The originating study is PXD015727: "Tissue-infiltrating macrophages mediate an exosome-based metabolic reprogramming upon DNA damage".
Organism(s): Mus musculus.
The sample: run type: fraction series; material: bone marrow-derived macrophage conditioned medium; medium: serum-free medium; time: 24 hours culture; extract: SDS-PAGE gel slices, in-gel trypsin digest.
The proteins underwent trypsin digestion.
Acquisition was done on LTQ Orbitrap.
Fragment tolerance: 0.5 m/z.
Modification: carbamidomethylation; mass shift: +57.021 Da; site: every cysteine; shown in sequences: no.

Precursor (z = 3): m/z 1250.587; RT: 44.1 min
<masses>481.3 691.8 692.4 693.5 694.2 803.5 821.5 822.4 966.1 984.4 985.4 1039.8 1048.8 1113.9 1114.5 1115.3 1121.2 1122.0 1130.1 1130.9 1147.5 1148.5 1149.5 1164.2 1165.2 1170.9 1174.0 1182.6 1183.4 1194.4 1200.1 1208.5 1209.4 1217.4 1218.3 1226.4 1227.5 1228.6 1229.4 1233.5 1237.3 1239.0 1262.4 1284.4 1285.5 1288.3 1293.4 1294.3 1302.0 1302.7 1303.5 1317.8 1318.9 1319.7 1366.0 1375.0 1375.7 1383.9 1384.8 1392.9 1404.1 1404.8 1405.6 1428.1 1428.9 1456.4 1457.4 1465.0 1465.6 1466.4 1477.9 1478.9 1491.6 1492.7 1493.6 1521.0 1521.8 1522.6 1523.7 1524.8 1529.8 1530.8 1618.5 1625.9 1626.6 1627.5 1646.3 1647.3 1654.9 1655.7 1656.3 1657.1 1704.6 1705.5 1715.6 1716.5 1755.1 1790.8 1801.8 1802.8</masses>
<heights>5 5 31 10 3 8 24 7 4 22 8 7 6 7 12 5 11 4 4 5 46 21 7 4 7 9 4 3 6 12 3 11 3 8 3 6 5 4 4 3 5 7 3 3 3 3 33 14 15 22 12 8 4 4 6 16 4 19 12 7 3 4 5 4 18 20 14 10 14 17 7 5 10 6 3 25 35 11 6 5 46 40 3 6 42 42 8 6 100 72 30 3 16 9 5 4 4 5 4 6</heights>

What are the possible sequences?
AVATVGPISVAM[Oxidation]DASHPSLQFYSSGIYYEPNCSSK
Confidence: 99%
Lower-ranked matches: none close

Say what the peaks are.
mz,ion
692.4,y6
693.5,y6 iso1
821.5,y7
822.4,y7 iso1
984.4,y8
985.4,y8 iso1
1048.8,b21++
1114.5,y19++
1121.2,b22-H2O++
1147.5,y9
1148.5,y9 iso1
1182.6,y20++
1208.5,b24-H2O++
1226.4,y21++
1293.4,b26-H2O++
1317.8,y11
1318.9,y11 iso1
1375.0,b27-H2O++
1383.9,b27++ or y24-H2O++
1392.9,y24++
1404.8,y12
1456.4,b28-H2O++
1465.6,b28++
1477.9,y26++
1491.6,y13
1492.7,y13 iso1
1521.0,b29-H2O++ or y27++
1529.8,b29++
1626.6,y29++
1654.9,y14 or y30++
1704.6,y31++
1715.6,b32++
1755.1,y32++
1801.8,y15